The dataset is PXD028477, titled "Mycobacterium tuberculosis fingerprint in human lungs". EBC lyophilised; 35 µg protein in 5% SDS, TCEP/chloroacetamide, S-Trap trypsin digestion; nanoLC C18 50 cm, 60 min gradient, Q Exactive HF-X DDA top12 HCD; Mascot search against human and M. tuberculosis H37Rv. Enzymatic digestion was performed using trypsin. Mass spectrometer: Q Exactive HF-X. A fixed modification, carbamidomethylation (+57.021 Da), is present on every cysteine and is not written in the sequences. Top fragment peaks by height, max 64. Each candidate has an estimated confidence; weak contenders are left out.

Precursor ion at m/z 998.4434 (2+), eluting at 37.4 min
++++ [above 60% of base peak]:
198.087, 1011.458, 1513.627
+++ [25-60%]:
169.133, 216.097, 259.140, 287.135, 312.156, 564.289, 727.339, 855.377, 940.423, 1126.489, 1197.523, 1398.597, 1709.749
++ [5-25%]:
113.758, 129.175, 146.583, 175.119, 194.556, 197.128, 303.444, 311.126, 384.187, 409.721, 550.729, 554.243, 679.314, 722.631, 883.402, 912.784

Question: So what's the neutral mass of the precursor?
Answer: From (m/z − 1.00728) × 2 we get 1994.872 Da.

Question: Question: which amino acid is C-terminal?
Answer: The residue is arginine (R).

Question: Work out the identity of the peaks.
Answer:
175.119: y1
564.289: y4
679.314: y5
883.402: y7
940.423: y8
1011.458: y9
1126.489: y10
1197.523: y11
1398.597: y13
1513.627: y14
1709.749: y16
855.377: y16(2+)
216.097: b3
287.135: b4
384.187: b5
198.087: b3-H2O
259.140: a4
169.133: internal PV-CO
197.128: internal PV
312.156: internal PVD

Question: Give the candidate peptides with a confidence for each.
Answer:
- GSAAPVDSNADAGGFDQFNR, very high

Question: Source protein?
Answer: Cell wall synthesis protein Wag31 (wag31, P9WMU1, Mycobacterium tuberculosis), residues 238 to 257.